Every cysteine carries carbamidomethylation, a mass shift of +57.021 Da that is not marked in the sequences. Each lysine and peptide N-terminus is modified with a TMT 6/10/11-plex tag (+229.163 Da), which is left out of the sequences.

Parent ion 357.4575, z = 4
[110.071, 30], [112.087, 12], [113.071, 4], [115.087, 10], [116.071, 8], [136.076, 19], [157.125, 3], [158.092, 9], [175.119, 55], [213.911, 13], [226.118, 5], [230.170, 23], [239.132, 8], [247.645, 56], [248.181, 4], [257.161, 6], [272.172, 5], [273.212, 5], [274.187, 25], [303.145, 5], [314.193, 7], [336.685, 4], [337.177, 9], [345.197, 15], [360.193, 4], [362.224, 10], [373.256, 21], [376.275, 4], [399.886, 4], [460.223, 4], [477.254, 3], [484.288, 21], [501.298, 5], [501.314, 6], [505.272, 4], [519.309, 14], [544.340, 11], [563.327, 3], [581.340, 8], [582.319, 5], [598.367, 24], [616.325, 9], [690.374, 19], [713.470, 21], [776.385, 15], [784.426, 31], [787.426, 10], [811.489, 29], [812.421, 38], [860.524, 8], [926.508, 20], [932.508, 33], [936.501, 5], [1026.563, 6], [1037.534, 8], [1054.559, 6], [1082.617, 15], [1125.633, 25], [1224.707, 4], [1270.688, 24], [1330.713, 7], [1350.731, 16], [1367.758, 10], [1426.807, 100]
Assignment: DRDGRPQVVR
Posterior probability: 0.99
Chemical formula: C56[13C]4H104N21[15N]O18; Monoisotopic mass: 1425.8003 Da; Share of listed intensity explained: 49%; From protein: Tenascin-X (TNXB, P22105); Protein's organism: Homo sapiens; Order not shown by the fragments: none
Annotation: 175.119 [y1]; 274.187 [y2]; 373.256 [y3]; 501.314 [y4]; 598.367 [y5]; 811.489 [y7]; 1082.617 [y9]; 345.197 [b1]; 501.298 [b2]; 616.325 [b3]; 337.177 [b4^2+]; 926.508 [b6]; 1054.559 [b7]; 158.092 [y1-NH3]; 257.161 [y2-NH3]; 484.288 [y4-NH3]; 581.340 [y5-NH3]; 812.421 [b5-NH3]; 1037.534 [b7-NH3]; 1026.563 [a7]; 1426.807 [prec]; 112.087 [immonium R-NH3]; 230.170 [cleaved tag]

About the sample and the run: Material from Homo sapiens was analysed. Sample details: material: esophageal biopsy; multiplexed: Barrett's esophagus, paired adjacent normal and non-Barrett's control biopsies. Proteolytic enzyme: trypsin. The instrument in this experiment was Q Exactive HF-X. Multiply charged fragments may be listed at their singly charged m/z, since the data were charge-deconvoluted.